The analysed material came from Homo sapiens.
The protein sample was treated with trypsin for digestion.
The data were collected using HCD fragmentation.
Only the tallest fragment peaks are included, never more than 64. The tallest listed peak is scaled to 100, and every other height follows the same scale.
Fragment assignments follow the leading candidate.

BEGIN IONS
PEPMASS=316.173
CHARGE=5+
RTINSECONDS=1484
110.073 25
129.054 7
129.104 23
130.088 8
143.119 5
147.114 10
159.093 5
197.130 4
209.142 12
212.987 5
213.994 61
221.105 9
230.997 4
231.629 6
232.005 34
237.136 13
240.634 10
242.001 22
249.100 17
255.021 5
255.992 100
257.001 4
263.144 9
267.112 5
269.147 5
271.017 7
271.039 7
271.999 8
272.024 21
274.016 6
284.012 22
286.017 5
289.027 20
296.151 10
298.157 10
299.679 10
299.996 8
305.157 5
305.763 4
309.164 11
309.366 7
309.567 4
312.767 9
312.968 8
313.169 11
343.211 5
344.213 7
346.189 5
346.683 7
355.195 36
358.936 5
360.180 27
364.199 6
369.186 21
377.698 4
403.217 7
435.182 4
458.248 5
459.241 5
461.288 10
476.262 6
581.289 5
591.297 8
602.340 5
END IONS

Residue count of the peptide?
Residue count: 12.

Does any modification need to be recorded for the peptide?
Modifications to report: none.

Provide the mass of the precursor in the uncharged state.
Subtract 1.00728 from the m/z and multiply the result by 5: 1575.829 Da.

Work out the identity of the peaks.
147.114	y1
461.288	y3
299.679	y4^2
364.199	y5^2
237.136	b2
240.634	b4^2
305.157	b5^2
369.186	b6^2
129.104	y1-H2O
130.088	y1-NH3
355.195	y5-H2O^2
476.262	y7-NH3^2
231.629	b4-H2O^2
591.297	b5-H2O
296.151	b5-H2O^2
360.180	b6-H2O^2
209.142	a2
312.767	prec-NH3^5
581.289	int(EHWK)
110.073	imm(H)
159.093	imm(W)
312.968	prec-NH3^5+i
313.169	prec-NH3^5+2i

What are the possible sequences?
HVKDEQIEHWKK - almost certain

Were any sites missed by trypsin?
The number of missed sites is 2: after K3 and K11.